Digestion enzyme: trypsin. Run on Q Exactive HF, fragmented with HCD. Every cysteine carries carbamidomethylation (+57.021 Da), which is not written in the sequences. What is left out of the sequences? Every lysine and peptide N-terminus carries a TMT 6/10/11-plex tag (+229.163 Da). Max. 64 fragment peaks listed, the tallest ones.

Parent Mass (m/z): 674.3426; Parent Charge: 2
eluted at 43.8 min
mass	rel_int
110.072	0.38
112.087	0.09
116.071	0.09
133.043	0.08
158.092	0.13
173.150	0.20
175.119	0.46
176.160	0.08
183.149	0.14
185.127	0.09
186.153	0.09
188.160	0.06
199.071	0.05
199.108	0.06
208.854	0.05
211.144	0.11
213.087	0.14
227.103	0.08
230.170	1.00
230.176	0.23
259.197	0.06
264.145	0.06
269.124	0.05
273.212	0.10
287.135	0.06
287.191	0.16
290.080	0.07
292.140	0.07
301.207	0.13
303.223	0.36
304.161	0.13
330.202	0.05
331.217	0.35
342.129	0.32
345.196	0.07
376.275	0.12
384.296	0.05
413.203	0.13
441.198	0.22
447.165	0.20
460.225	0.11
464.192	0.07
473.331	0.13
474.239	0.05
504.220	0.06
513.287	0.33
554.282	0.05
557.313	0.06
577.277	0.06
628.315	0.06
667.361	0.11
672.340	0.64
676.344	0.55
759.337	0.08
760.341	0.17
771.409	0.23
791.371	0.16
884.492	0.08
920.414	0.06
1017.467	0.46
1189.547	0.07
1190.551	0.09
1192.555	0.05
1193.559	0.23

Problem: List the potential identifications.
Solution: TPEDVICER 99%

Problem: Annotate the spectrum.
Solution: 112.09 (Imm-R-NH3) | 133.04 (Imm-C(cam)) | 158.09 (y1-NH3) | 175.12 (y1) | 230.17 (cleaved tag) | 287.14 (y2-NH3) | 303.22 (a1) | 304.16 (y2) | 331.22 (b1) | 342.13 (int(PED)) | 441.20 (int(PEDV)) | 447.17 (y3-NH3) | 464.19 (y3) | 554.28 (int(PEDVI)) | 557.31 (b3) | 577.28 (y4) | 672.34 (b4) | 676.34 (y5) | 771.41 (b5) | 791.37 (y6) | 884.49 (b6) | 920.41 (y7) | 1017.47 (y8)

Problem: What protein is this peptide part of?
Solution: Ankyrin repeat and LEM domain-containing protein 2 (ANKLE2, Q86XL3), residues 448 to 456.

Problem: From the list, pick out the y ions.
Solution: y1, y2, y3, y4, y5, y6, y7 and y8.